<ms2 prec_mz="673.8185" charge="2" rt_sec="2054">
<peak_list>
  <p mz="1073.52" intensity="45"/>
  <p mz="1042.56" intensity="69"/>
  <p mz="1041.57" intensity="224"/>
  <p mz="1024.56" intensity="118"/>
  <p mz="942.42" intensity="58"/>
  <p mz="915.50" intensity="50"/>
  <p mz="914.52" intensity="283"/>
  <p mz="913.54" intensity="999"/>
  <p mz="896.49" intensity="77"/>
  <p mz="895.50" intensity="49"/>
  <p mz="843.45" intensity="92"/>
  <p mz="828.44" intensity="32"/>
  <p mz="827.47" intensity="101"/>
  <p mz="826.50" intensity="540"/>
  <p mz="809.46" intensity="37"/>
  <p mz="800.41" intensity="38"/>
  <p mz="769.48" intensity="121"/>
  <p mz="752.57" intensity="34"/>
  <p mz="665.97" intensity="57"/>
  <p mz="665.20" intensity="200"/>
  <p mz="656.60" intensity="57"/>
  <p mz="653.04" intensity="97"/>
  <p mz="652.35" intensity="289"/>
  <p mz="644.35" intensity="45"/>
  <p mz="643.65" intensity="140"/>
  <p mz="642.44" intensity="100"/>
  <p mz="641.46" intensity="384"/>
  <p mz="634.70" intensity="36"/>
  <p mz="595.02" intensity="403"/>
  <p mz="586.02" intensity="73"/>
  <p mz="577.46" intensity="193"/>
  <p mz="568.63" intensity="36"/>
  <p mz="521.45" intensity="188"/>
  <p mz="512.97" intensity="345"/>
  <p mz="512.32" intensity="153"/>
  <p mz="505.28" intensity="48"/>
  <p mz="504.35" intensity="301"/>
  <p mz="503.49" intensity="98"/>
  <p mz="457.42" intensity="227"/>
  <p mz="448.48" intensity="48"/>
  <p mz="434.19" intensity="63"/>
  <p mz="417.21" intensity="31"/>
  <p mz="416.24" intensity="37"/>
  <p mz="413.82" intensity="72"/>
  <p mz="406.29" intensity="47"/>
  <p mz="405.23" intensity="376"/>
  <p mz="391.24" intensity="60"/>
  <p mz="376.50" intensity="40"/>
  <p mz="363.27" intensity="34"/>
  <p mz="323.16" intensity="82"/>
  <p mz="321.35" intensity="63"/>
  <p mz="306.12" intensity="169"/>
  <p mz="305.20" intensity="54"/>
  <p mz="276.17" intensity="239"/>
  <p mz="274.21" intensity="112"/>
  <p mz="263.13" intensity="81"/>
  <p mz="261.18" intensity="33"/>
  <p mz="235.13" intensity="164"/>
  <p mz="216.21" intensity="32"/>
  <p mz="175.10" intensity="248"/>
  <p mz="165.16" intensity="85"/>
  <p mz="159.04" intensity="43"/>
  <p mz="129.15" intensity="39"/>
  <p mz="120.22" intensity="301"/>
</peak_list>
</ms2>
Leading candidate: (+43.01)-DFQSGQHVMVR [fairly confident]
PTMs: carbamylation on the N-terminus; Calculated mass: 1345.6197 Da; Explained intensity: 69%; Bond coverage: 10 of 10; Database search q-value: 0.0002; Source protein: Vesicle-fusing ATPase (Nsf, P46460); Position in protein: 28-38; Organism: Mus musculus; Neutral mass: 1345.622 Da; Residues the ladder does not order: none
Matched peaks: F immonium at 120.22, b1 at 159.04, y1 at 175.10, y2 at 274.21, b2 at 306.12, y5++ at 321.35, y3 at 405.23, b3-H2O at 416.24, b3 at 434.19, y8++ at 457.42, y4 at 504.35, y4 iso1 at 505.28, y9-H2O++ at 512.32, y9++ at 521.45, y10++ at 595.02, y5 at 641.46, y5 iso1 at 642.44, prec-H2O++ at 665.20, y6 at 769.48, y7-NH3 at 809.46, y7 at 826.50, y7 iso1 at 827.47, b7 at 843.45, y8-H2O at 895.50, y8-NH3 at 896.49, y8 at 913.54, y8 iso1 at 914.52, b8 at 942.42, y9-NH3 at 1024.56, y9 at 1041.57, y9 iso1 at 1042.56, b9 at 1073.52

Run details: The biological material was derived from Mus musculus. For digestion, trypsin was used. Peptides were fragmented with HCD and the spectra were recorded on Orbitrap Fusion ETD. MS2 resolution: low (0.5 m/z tolerance).